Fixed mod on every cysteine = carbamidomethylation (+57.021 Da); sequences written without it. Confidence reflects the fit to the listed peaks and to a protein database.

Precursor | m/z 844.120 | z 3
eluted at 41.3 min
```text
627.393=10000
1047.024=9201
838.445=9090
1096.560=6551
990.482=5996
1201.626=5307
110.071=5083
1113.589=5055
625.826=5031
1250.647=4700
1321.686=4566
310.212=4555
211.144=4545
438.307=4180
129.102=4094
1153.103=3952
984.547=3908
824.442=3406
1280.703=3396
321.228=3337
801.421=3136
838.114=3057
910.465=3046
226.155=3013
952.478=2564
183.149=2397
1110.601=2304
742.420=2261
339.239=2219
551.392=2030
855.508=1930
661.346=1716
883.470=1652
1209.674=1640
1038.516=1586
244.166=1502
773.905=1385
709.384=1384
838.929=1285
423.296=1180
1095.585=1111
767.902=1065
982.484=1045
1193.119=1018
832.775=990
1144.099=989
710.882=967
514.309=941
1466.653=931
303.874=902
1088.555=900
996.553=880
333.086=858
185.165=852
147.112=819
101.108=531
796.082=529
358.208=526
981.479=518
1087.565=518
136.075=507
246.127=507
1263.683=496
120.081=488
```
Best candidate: KPLVLCGDLNVAHEEIDLRNPK
Certainty: confident
PTMs: only the fixed ones | Chemical formula: C110H184N32O34S | Bonds covered: 20 of 21 | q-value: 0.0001 | Protein: DNA repair nuclease/redox regulator APEX1 (APEX1, P27695) | Location: 203-224 | Neutral mass: 2529.338 Da
Peak identities: {"y1": 147.112, "y2": 244.166, "y3": 358.208, "y4": 514.309, "y5": 627.393, "y6": 742.420, "y7": 855.508, "y8": 984.547, "y9": 1113.589, "y10": 1250.647, "y10^2+": 625.826, "y11": 1321.686, "y11^2+": 661.346, "y12^2+": 710.882, "y13^2+": 767.902, "y14^2+": 824.442, "y16^2+": 910.465, "y17^2+": 990.482, "y18^2+": 1047.024, "y19^2+": 1096.560, "y20^2+": 1153.103, "y21^2+": 1201.626, "y21^3+": 801.421, "b2": 226.155, "b3": 339.239, "b4": 438.307, "b5": 551.392, "b8": 883.470, "b9": 996.553, "b10": 1110.601, "b11": 1209.674, "b12": 1280.703, "b13^2+": 709.384, "b14^2+": 773.905, "b17^2+": 952.478, "b20^2+": 1144.099, "y1-18": 129.102, "y9-18": 1095.585, "y17-18^2+": 981.479, "y18-17^2+": 1038.516, "y21-17^2+": 1193.119, "b3-18": 321.228, "b4-17^2+": 211.144, "b12-17": 1263.683, "a1": 101.108, "precursor-18^3+": 838.114, "precursor-17^3+": 838.445, "internal PLV": 310.212, "internal CGD": 333.086, "internal PLVL": 423.296, "imm H": 110.071}

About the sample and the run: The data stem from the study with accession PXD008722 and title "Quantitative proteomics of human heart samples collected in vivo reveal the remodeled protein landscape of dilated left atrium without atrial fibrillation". The material is from Homo sapiens. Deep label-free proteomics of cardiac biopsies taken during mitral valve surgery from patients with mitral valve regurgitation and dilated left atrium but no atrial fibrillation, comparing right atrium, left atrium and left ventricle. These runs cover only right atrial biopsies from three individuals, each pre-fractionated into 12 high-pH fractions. Sample details: material: right atrium biopsy; clinical group: mitral valve regurgitation; fraction: 7. The proteins underwent trypsin digestion. Instrument: Q Exactive, HCD.